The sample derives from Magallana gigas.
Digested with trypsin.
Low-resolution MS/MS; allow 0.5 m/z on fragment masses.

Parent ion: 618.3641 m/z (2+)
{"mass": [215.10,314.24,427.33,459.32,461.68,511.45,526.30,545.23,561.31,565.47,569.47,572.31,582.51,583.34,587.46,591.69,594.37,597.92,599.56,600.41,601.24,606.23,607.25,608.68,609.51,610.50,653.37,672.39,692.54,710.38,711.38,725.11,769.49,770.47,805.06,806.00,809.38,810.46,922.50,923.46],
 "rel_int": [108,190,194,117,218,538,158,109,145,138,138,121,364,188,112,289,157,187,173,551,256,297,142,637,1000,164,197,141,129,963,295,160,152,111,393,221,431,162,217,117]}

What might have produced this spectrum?
TLVLVGANHVGR
Confidence: 99%
Could also be: nothing close

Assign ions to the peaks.
| m/z | ion |
|---|---|
| 609.51 | precursor-H2O^2 |
| 710.38 | y7 |
| 511.45 | y10^2 |
| 809.38 | y8 |
| 582.51 | y5 |
| 711.38 | y7+i |
| 461.68 | y9^2 |
| 922.50 | y9 |
| 653.37 | y6 |
| 427.33 | b4 |
| 314.24 | b3 |
| 810.46 | y8+i |
| 526.30 | b5 |
| 565.47 | b6-H2O |
| 923.46 | y9+i |
| 215.10 | b2 |

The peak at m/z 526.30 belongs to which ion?
That peak, m/z 526.30, is b5: the first 5 residues (TLVLV), charge 1+.

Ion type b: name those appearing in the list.
b2, b3, b4 and b5.